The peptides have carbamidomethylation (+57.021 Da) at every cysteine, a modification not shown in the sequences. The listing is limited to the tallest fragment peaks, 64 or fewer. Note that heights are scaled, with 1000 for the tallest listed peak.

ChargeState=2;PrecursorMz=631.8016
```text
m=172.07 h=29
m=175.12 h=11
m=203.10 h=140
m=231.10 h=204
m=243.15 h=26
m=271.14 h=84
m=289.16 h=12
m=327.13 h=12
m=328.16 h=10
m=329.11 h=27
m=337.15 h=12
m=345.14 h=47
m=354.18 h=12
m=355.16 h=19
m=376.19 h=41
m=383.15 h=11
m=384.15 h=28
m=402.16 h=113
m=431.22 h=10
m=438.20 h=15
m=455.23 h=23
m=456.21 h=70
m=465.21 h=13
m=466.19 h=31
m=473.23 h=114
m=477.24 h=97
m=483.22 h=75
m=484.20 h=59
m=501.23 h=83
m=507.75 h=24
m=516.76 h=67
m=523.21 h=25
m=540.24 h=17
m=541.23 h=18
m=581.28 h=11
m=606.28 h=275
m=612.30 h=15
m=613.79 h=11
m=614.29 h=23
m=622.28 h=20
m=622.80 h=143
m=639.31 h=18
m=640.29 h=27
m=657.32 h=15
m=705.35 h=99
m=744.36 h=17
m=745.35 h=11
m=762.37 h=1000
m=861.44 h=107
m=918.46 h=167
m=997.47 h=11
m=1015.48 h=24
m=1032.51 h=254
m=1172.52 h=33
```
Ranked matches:
1. TENGVGVETSNR [confident]
Error: -1.0 ppm
Share of listed intensity explained: 90%
Bond coverage: 11 of 11
Measured neutral mass: 1261.589 Da
Residues whose order the peaks leave open: none
Peaks accounted for:
762.37: y(7)
606.28: y(5)
1032.51: y(10)
231.10: b(2)
918.46: y(9)
622.80: p-18^2
203.10: a(2)
473.23: a(5)
402.16: b(4)
861.44: y(8)
705.35: y(6)
477.24: y(4)
271.14: int(NGV)
501.23: b(5)
483.22: b(5)-18
516.76: y(10)^2
484.20: b(5)-17
345.14: b(3)
376.19: y(3)
172.07: int(NG)
384.15: b(4)-18
640.29: b(7)-17
507.75: y(10)-18^2
1015.48: y(10)-17
639.31: b(7)-18
541.23: b(6)-17
744.36: y(7)-18
540.24: b(6)-18
657.32: b(7)
327.13: b(3)-18
289.16: y(2)
175.12: y(1)
581.28: y(11)^2
745.35: y(7)-17
328.16: int(NGVG)
431.22: y(8)^2

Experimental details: Sample conditions: run type: standard. Fragmentation mode: HCD. Source: synthetic peptides.